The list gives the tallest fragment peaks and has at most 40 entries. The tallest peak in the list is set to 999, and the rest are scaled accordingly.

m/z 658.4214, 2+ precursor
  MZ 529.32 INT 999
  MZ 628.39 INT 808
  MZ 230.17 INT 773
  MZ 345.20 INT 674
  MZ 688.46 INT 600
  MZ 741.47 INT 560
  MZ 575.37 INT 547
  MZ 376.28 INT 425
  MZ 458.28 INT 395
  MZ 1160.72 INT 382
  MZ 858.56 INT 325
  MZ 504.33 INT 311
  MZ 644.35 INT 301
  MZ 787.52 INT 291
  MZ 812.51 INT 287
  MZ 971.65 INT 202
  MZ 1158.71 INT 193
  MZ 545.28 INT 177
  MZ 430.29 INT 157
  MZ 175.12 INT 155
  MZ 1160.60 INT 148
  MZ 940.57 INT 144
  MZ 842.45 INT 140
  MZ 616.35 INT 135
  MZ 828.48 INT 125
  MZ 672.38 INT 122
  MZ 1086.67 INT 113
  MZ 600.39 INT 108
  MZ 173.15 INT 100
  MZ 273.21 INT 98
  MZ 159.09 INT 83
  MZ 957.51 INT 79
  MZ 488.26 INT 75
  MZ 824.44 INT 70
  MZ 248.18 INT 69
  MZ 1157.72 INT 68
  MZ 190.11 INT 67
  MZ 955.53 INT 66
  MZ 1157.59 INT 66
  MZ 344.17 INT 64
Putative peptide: (+229.16)-DLAVLAQK(+229.16)
Conf.: very strong, 99%
Could also be: none
Monoisotopic mass: 1314.8277 Da; Error: +0.4 ppm; Bond coverage: 7 of 7; Precursor neutral mass: 1314.828 Da; Residues the ladder does not order: none
Fragment matches: whole tag 230.17 | b1 345.20 | y1 376.28 | a2 430.29 | b2 458.28 | y2 504.33 | b3 529.32 | y3 575.37 | a4 600.39 | b4 628.39 | y4 688.46 | b5 741.47 | y5 787.52 | b6 812.51 | y6 858.56 | b7 940.57 | y7 971.65

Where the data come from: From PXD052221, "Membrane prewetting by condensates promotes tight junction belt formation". Sample from Canis lupus familiaris. Enzymatic digestion was performed using trypsin. Recorded on Orbitrap Fusion Lumos.